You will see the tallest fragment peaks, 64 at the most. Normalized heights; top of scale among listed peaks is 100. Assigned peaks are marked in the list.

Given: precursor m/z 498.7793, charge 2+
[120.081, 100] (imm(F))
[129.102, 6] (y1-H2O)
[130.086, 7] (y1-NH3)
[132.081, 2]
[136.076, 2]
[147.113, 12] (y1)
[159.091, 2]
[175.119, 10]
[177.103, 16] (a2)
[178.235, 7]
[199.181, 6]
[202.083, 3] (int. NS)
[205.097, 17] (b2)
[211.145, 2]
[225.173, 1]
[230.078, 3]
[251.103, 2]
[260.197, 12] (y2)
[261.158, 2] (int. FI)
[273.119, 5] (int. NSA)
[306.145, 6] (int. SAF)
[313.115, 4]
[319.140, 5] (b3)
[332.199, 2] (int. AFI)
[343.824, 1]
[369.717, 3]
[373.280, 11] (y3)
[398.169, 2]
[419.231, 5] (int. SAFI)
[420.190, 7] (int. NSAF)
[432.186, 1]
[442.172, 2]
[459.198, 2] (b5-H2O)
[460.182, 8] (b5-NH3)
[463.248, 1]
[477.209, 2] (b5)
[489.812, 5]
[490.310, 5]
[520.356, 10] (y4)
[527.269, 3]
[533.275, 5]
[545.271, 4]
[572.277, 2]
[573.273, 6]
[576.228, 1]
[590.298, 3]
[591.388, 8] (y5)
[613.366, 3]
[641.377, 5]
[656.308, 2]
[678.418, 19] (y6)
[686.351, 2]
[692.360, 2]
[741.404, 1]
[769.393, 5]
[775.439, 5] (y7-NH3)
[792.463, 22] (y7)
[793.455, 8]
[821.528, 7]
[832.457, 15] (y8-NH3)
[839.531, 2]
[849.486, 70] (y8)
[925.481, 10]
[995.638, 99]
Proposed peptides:
1) FGNSAFIIK (confidence 99%)
Modified residues: none; Theoretical neutral mass: 995.5440 Da; Intensity explained: 62%; Bonds covered: 8 of 8; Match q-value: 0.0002; Protein match: Unconventional myosin-Va isoform X1 (LOC113499869, A0A7E5W6V9); Position in protein: 547-555; Organism: Trichoplusia ni; Observed mass: 995.544 Da; Order not shown by the fragments: none

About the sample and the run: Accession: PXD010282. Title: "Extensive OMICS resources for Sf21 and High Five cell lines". Species listed for the study: Spodoptera frugiperda and Trichoplusia ni. The sample: strain: High Five; material: cells; extract: tryptic peptides, high pH reversed-phase prefractionated; method: MaxQuant Andromeda peak list, HCD FTMS. Digestion of the proteins employed trypsin. Fragment peaks have been charge-reduced to 1+ wherever their charge could be determined.